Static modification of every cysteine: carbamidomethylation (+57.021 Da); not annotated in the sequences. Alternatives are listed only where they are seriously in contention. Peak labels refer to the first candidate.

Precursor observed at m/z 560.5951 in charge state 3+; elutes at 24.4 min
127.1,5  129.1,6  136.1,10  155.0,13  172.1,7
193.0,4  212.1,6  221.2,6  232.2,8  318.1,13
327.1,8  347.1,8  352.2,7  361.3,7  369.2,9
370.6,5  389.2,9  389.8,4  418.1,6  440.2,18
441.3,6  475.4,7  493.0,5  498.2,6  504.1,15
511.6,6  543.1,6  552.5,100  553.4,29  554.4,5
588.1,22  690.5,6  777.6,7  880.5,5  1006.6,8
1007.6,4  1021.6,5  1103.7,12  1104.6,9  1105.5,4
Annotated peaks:
* 232.2 = y(2)
* 369.2 = y(3)
* 440.2 = y(4)
* 690.5 = y(6)
* 777.6 = y(7)
* 389.2 = y(7)^2
* 475.4 = y(9)^2
* 1006.6 = y(10)
* 504.1 = y(10)^2
* 1103.7 = y(11)
* 552.5 = y(11)^2
* 588.1 = y(12)^2
* 498.2 = y(15)^3
* 352.2 = y(3)-NH3
* 136.1 = Imm-Y
* 441.3 = y(4) M+1
* 1007.6 = y(10) M+1
* 1104.6 = y(11) M+1
First choice: MGPGYAPGGDSHLAHGR - 99%
Modified residues: none
Monoisotopic mass: 1678.7634 Da
Mass error: +0.0 ppm
Explained intensity: 62%
Cleavages seen: 10 of 16
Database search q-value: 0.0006
Measured neutral mass: 1678.763 Da

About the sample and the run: Sample from Fusarium oxysporum f. sp. lycopersici 4287. Sample conditions: strain: 4287; extract: secreted proteins, 3 kDa cutoff concentrate, in-gel trypsin digest. Protein digestion was performed with trypsin. Tandem mass spectra were obtained on LTQ Orbitrap Elite. Low-resolution MS/MS; allow 0.5 m/z on fragment masses.